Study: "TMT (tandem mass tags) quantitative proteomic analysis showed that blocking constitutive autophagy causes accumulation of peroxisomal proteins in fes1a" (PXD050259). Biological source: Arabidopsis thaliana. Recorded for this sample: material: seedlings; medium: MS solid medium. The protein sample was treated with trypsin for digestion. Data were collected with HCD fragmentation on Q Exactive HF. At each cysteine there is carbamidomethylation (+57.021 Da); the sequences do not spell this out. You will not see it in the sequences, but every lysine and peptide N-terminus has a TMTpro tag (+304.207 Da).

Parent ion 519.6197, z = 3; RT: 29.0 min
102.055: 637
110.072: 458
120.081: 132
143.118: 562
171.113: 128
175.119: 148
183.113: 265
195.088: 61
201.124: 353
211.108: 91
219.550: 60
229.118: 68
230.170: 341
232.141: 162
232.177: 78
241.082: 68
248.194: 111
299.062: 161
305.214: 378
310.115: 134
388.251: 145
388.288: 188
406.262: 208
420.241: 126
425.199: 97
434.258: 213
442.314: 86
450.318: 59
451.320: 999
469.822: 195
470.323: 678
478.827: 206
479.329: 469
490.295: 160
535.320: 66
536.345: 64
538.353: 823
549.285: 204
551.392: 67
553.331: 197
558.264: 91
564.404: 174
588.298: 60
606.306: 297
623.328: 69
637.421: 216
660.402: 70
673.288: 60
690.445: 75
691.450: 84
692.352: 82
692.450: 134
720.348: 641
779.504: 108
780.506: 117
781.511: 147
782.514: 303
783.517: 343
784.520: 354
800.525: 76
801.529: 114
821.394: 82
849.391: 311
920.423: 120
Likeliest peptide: EDGNEAVSK
Probability correct: 99%
Lower-ranked matches: nothing close
PTMs: only the fixed ones; Formula: C53[13C]14H111N13[15N]4O24; Calculated monoisotopic mass: 1555.8339 Da; Matched intensity: 39%; Backbone bonds with an ion: 8 of 8; Organism: Arabidopsis thaliana; Observed mass: 1555.837 Da; Order not fixed by the main ion series: none
Fragment matches:
| m/z | ion |
|---|---|
| 102.055 | imm(E) |
| 305.214 | tag ion |
| 406.262 | a_1+ |
| 434.258 | b_1+ |
| 451.320 | y_1+ |
| 538.353 | y_2+ |
| 549.285 | b_2+ |
| 588.298 | b_3-H2O+ |
| 606.306 | b_3+ |
| 637.421 | y_3+ |
| 690.445 | y_4-H2O+ |
| 692.352 | a_4+ |
| 720.348 | b_4+ |
| 821.394 | a_5+ |
| 849.391 | b_5+ |
| 920.423 | b_6+ |